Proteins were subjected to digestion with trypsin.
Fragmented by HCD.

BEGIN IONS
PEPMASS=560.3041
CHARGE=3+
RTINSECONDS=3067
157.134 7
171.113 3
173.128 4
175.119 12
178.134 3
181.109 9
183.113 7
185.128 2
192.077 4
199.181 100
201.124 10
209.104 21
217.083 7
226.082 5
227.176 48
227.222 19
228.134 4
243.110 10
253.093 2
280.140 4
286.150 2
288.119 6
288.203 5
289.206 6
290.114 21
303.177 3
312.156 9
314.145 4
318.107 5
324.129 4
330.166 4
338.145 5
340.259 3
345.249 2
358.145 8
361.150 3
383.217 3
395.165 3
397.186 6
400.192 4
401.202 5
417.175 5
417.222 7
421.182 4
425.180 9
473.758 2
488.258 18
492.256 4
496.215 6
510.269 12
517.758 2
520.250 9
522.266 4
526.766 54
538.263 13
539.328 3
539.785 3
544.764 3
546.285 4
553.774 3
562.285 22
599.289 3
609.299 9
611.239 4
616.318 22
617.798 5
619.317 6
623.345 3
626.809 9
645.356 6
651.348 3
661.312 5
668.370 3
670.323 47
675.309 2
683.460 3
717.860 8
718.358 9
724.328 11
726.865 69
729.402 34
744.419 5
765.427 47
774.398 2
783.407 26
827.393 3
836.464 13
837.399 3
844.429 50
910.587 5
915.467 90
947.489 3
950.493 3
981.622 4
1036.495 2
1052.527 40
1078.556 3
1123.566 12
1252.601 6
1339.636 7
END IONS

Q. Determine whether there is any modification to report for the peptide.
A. No, nothing to report.

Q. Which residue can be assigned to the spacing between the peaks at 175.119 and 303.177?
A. The observed gap, 128.058, agrees with the residue mass of glutamine (Q), 128.059.

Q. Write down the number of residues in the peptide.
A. It has 15 residues.

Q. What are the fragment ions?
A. 175.119 is y1; 303.177 is y2; 417.222 is y3; 488.258 is y4; 616.318 is y5; 729.402 is y6; 844.429 is y7; 915.467 is y8; 1052.527 is y9; 526.766 is y9++; 1123.566 is y10; 562.285 is y10++; 1252.601 is y11; 626.809 is y11++; 1339.636 is y12; 670.323 is y12++; 726.865 is y13++; 783.407 is y14++; 227.176 is b2; 340.259 is b3; 950.493 is b9; 286.150 is y2-NH3; 400.192 is y3-NH3; 599.289 is y5-NH3; 517.758 is y9-H2O++; 553.774 is y10-NH3++; 617.798 is y11-H2O++; 661.312 is y12-H2O++; 717.860 is y13-H2O++; 718.358 is y13-NH3++; 774.398 is y14-H2O++; 199.181 is a2; 173.128 is internal LS-CO; 181.109 is internal AH-CO; 183.113 is internal LS-H2O; 201.124 is internal LS; 209.104 is internal AH; 217.083 is internal SE; 243.110 is internal NQ; 280.140 is internal AHA; 288.119 is internal SEA; 312.156 is internal LSE-H2O; 314.145 is internal QAN; 324.129 is internal HAD; 330.166 is internal LSE; 338.145 is internal EAH; 395.165 is internal AHAD; 401.202 is internal LSEA; 425.180 is internal SEAH

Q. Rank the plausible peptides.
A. ILLSEAHADLQANQR - confident

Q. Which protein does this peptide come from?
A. Gem (nuclear organelle)-associated protein 5 (gemin5, E9QH84), residues 1312 to 1326.

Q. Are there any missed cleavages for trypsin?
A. No site was missed.

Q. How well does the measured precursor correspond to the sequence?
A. Calculation gives m/z 560.3006, hence an error of +6.3 ppm.

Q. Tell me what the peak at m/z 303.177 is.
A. m/z 303.177, ion y2, the last 2 residues (QR), charge 1+.